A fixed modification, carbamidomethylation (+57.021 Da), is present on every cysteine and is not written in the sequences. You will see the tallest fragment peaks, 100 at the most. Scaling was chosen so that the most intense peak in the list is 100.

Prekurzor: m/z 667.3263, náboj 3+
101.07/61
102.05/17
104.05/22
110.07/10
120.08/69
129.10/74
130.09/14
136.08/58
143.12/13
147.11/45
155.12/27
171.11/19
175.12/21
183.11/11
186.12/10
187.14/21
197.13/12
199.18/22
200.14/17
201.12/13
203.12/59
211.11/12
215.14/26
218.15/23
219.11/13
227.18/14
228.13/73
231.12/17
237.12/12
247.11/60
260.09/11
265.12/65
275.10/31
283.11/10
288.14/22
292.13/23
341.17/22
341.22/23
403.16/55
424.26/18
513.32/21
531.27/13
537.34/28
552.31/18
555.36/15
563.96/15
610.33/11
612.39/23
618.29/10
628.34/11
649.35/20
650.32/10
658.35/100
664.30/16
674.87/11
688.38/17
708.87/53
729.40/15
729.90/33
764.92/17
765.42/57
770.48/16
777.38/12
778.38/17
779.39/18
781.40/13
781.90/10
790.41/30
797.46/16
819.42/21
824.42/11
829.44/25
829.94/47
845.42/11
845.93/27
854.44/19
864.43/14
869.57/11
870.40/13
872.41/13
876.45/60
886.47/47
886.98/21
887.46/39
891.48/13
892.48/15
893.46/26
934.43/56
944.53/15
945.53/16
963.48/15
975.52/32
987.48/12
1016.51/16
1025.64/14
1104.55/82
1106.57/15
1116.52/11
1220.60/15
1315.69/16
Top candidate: EYQYTPDKVGMDELLAK
Match probability: 99%
Modified residues: none
Calculated mass: 1998.9608 Da
Mass error: -1.9 ppm
Matched intensity: 37%
Backbone bonds with an ion: 10 of 16
Neutral mass: 1998.957 Da
Interpreted peaks:
  101.07 imm. Q
  102.05 a1
  104.05 imm. M
  129.10 y1-H2O
  130.09 y1-NH3
  136.08 imm. Y
  147.11 y1
  200.14 y2-H2O
  201.12 y2-NH3
  218.15 y2
  265.12 a2
  275.10 b2-H2O
  288.14 int VGM
  403.16 b3-H2O
  552.31 y10++
  649.35 y12-H2O++
  658.35 y12++
  688.38 y6
  708.87 y13++
  781.40 y14-H2O++
  781.90 y14-NH3++
  790.41 y14++
  845.93 y15-NH3++
  854.44 y15++
  876.45 y8
  975.52 y9
  1315.69 y12
Likely co-fragmented peptide: LNIEAGGGVDKFGQPILNR (3+), giving y1 175.12, b2 228.13, b3 341.22, y5 612.39, y7 797.46, y8 944.53

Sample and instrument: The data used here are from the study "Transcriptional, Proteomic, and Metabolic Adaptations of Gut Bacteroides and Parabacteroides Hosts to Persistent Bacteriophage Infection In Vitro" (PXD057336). For digestion, trypsin was used. Which instrument and fragmentation? Orbitrap Exploris 480 and HCD.